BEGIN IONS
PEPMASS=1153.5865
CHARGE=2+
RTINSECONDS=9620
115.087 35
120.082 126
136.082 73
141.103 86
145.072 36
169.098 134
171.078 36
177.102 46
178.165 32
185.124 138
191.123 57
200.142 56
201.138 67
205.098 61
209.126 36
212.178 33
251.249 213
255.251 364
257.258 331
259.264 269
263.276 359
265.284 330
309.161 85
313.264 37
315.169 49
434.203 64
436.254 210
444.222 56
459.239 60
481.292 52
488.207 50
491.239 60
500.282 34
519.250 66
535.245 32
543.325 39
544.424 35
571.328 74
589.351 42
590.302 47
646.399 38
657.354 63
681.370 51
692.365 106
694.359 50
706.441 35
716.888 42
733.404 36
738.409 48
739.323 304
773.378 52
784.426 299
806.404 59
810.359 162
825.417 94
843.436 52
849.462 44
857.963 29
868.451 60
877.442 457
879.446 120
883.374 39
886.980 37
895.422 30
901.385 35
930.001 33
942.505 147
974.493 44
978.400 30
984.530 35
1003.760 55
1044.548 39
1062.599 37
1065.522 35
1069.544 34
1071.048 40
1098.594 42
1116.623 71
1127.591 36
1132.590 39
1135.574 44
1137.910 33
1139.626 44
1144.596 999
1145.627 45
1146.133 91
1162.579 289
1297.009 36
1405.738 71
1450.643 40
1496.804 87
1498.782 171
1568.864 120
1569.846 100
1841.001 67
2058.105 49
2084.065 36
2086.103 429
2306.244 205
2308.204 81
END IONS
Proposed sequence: [+304.2071]-MPGTDAPGIPAALAFGSQVSD (confidence 99%)
Mods: a TMTpro tag on the N-terminus
Precursor error: -0.0 ppm
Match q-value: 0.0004
Peak assignments:
ion	m/z
imm(F)	120.082
internal-SQV	315.169
b1+	436.254
y5+	535.245
internal-PAALAF	571.328
y7+	739.323
b5+	806.404
y8+	810.359
b6+	877.442
b7+	974.493
y11+	1065.522
b9+	1144.596
y12+	1162.579
b13+	1496.804
a19+	2058.105
b19+	2086.103

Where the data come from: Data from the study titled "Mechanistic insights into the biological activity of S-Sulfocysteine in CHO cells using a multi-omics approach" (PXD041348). The analysed material came from Cricetulus griseus. Recorded for this sample: run type: fraction series; strain: CHO-K1 GS; material: cells; extract: tryptic peptides, high pH reversed-phase fraction; fraction: fraction 3. Enzymatic digestion was performed using trypsin. Measurements were performed with timsTOF Pro as the instrument.